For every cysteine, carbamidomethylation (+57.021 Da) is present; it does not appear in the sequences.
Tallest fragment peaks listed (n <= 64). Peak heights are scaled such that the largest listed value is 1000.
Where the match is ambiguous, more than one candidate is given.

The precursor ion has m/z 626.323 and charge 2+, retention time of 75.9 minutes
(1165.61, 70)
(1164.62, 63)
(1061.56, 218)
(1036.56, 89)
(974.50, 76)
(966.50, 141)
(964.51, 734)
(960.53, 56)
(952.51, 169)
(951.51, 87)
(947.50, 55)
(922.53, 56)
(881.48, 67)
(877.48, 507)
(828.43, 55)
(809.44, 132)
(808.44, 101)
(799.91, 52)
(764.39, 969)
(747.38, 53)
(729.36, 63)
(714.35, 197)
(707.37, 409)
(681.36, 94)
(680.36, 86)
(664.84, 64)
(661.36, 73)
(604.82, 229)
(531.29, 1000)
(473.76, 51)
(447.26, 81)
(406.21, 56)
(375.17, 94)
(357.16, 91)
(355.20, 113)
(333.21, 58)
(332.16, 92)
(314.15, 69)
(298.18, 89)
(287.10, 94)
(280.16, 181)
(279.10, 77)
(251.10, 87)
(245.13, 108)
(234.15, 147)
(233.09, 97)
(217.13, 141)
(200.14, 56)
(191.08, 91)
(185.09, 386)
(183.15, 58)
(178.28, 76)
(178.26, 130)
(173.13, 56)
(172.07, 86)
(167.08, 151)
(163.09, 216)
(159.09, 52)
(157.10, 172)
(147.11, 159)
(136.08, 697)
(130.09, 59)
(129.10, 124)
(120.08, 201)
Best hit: [Carbamyl]-FPSLGPYNVSK
Probability: 90%
PTMs: carbamylation on the N-terminus | Calculated monoisotopic mass: 1250.6295 Da | Intensity explained: 67% | Bond coverage: 9 of 10 | Neutral mass: 1250.631 Da
Ions assigned:
120.08 → imm(F)
129.10 → y1-H2O
130.09 → y1-NH3
136.08 → imm(Y)
147.11 → y1
157.10 → int. PS-CO
163.09 → a1
167.08 → int. PS-H2O
185.09 → int. PS
191.08 → b1
234.15 → y2
280.16 → int. PSL-H2O
298.18 → int. PSL
333.21 → y3
355.20 → int. PSLG
357.16 → b3-H2O
375.17 → b3
447.26 → y4
473.76 → y9-H2O^2
531.29 → y10^2
707.37 → y6
764.39 → y7
877.48 → y8
964.51 → y9
1061.56 → y10

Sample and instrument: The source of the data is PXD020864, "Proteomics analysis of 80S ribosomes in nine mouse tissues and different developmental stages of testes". Organism of origin: Mus musculus. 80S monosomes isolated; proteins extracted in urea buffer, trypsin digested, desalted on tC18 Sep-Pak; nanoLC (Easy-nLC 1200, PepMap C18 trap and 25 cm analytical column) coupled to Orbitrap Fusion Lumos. Experimental condition: material: kidney; time: adult; extract: 80S ribosome (monosome) proteins. The digestion used trypsin. Instrument: Orbitrap Fusion Lumos, HCD.